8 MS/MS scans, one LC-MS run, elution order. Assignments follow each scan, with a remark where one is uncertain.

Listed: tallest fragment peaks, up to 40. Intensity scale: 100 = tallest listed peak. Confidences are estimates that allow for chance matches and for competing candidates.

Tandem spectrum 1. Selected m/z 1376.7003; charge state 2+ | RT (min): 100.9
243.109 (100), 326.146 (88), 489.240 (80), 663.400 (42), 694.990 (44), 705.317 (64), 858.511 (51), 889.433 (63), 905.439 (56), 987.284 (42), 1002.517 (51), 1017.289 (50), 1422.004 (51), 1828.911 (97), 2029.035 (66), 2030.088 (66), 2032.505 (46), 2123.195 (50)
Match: NQTLEHTVTQQQNQVLALSEANER with an M+1 precursor
Probability correct: 90%
Competing matches: none close
What each peak is:
  489.240 y4
  705.317 y6
  889.433 y8
  1002.517 y9
  1828.911 y16
  2029.035 y18
  243.109 b2
  326.146 b3-H2O
  905.439 b8-H2O

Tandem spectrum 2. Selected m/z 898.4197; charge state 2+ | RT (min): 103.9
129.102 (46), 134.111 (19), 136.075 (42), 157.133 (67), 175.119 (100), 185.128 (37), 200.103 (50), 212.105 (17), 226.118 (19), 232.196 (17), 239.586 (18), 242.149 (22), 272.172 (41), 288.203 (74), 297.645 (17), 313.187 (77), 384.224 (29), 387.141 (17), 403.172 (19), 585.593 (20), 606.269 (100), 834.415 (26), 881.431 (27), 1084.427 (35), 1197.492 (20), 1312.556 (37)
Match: AIQAVDIYEADGENMR with an M+1 precursor
Probability correct: 90%
Competing matches: none close
What each peak is:
  175.119 y1
  606.269 y5
  1084.427 y9
  1312.556 y11
  185.128 b2
  313.187 b3
  384.224 b4
  403.172 y3-NH3
  157.133 a2
  200.103 int QA
  242.149 int IQ
  136.075 Imm-Y

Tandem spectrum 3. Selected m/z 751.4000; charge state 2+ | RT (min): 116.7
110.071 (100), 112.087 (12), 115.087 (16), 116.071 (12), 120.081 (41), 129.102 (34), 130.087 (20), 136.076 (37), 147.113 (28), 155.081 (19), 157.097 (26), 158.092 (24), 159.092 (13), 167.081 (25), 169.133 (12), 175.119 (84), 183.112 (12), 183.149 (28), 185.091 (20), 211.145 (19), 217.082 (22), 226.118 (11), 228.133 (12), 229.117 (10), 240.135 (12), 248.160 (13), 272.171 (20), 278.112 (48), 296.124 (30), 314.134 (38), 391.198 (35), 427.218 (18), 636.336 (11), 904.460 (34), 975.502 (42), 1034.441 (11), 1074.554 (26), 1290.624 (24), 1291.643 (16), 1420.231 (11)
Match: LPSEVAGAGSWLGTR with an M+1 precursor
Probability correct: 80%
Competing matches: none close
What each peak is:
  175.119 y1
  904.460 y9
  975.502 y10
  1074.554 y11
  1290.624 y13
  211.145 b2
  427.218 b4
  158.092 y1-NH3
  636.336 b7-H2O
  183.149 a2
  228.133 int VAG
  296.124 int PSE-H2O
  314.134 int PSE
  112.087 Imm-R-NH3
  159.092 Imm-W

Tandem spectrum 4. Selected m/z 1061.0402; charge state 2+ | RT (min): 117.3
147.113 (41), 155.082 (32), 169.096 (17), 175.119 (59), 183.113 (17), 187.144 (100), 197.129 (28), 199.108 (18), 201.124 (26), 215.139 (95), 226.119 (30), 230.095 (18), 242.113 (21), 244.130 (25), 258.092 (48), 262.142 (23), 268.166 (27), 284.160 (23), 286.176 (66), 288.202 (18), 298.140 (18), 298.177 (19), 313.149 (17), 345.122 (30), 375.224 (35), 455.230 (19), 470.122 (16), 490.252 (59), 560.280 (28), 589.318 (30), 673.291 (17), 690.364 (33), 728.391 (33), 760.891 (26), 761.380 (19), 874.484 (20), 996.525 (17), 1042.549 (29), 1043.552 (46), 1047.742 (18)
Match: TLAATSPC(+57.02)SVAGTTLTVN(+0.98)LDK
Probability correct: 90%
Competing matches: none close
Precursor mass error: -0.6 ppm
What each peak is:
  147.113 y1
  262.142 y2
  375.224 y3
  490.252 y4
  589.318 y5
  690.364 y6
  215.139 b2
  286.176 b3
  244.130 y2-H2O
  197.129 b2-H2O
  268.166 b3-H2O
  187.144 a2
  183.113 int TV-H2O
  201.124 int TV
  230.095 int PC(+57.02)-CO
  258.092 int PC(+57.02)
  345.122 int SPC(+57.02)

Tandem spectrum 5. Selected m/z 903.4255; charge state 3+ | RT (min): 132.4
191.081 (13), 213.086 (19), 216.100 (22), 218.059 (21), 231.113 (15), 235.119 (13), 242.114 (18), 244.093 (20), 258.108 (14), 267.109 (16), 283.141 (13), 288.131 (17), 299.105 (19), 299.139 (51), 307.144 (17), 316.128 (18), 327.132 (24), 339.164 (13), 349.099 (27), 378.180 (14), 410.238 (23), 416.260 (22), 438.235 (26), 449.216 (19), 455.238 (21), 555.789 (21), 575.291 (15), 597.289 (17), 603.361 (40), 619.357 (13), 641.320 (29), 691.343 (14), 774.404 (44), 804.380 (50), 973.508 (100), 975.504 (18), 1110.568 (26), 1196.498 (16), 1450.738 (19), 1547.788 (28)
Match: YYWEFNEQPPSGVHPQETLMVR with an M+1 precursor
Probability correct: 55%
Competing matches: YYWEFN(+0.98)EQPPSGVHPQETLMVR, 25%; YYWEFNEQ(+0.98)PPSGVHPQETLMVR, 5%
Deamidation and a 13C precursor both add about 1 Da.
What each peak is for the first candidate:
  619.357 y5
  973.508 y8
  1110.568 y9
  555.789 y9²⁺
  1450.738 y13
  1547.788 y14
  774.404 y14²⁺
  327.132 b2
  299.139 a2
  242.114 int PSG
  339.164 int PPSG
  438.235 int PPSGV
  575.291 int PPSGVH

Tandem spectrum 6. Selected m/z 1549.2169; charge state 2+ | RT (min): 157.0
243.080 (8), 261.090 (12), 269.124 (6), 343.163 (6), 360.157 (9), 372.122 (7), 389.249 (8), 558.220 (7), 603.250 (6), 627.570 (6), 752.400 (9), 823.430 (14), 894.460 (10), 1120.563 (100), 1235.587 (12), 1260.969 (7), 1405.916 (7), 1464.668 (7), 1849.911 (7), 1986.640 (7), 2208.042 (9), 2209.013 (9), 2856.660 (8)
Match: EMEAAAAAGSPFDATIVNDDPEAAYAELTR with an M+1 precursor
Probability correct: 90%
Competing matches: none close
What each peak is:
  389.249 y3
  752.400 y6
  823.430 y7
  894.460 y8
  1120.563 y10
  1235.587 y11
  1464.668 y13
  2208.042 y20
  261.090 b2
  603.250 b6
  243.080 b2-H2O
  372.122 b3-H2O
  343.163 int EAAA
  360.157 int PFD

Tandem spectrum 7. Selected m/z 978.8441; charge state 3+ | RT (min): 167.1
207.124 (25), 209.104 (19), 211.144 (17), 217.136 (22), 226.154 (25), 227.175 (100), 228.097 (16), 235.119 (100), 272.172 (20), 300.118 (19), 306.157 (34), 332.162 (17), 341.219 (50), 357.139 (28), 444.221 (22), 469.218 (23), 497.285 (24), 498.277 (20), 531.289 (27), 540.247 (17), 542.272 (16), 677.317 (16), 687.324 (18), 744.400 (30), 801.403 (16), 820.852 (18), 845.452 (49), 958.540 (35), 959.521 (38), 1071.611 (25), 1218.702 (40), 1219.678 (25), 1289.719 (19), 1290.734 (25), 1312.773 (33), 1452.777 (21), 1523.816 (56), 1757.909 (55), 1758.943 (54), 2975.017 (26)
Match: ILMSGTESQLDPHAYAFLLTGGVGVAER with an M+2 precursor
Probability correct: 90%
Competing matches: none close
What each peak is:
  531.289 y5
  744.400 y8
  845.452 y9
  958.540 y10
  1071.611 y11
  1218.702 y12
  1289.719 y13
  1452.777 y14
  1523.816 y15
  1757.909 y17
  227.175 b2
  306.157 int PHA
  332.162 int LMS
  469.218 int PHAY
  687.324 int PHAYAF

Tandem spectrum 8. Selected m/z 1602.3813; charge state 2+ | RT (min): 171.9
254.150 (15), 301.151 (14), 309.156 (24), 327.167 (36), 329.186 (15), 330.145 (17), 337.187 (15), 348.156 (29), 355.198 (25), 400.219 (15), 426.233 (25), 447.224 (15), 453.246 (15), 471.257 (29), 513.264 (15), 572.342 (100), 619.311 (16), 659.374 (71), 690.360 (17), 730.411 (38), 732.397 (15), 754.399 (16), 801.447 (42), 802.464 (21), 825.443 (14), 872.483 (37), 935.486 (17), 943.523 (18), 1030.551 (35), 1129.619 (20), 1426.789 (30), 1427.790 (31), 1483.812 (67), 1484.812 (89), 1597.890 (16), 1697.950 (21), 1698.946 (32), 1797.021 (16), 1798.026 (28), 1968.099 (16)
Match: YTTVATLNAAASAAVVTIGPSIVSAAAASPTQVK with an M+2 precursor
Probability correct: 90%
Competing matches: none close
What each peak is:
  572.342 y5
  659.374 y6
  730.411 y7
  801.447 y8
  872.483 y9
  943.523 y10
  1030.551 y11
  1129.619 y12
  1426.789 y15
  1483.812 y16
  1697.950 y18
  1797.021 y19
  935.486 b9
  348.156 b3-H2O
  447.224 b4-H2O
  619.311 b6-H2O
  732.397 b7-H2O
  301.151 int AAAS
  309.156 int PTQ-H2O
  327.167 int PTQ
  355.198 int IGPS
  400.219 int ATLN
  426.233 int PTQV
  1427.790 y15 isotope
  1484.812 y16 isotope
  1698.946 y18 isotope
  1798.026 y19 isotope

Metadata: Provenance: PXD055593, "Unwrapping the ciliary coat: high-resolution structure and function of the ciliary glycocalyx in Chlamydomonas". The material is from Chlamydomonas reinhardtii. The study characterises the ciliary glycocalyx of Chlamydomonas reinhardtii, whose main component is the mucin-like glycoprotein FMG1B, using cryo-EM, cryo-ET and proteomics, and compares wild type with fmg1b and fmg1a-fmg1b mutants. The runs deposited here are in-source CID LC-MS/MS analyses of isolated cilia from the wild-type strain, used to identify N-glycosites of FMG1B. The peptides come from proteins digested with trypsin. Acquisition: HCD on Q Exactive HF.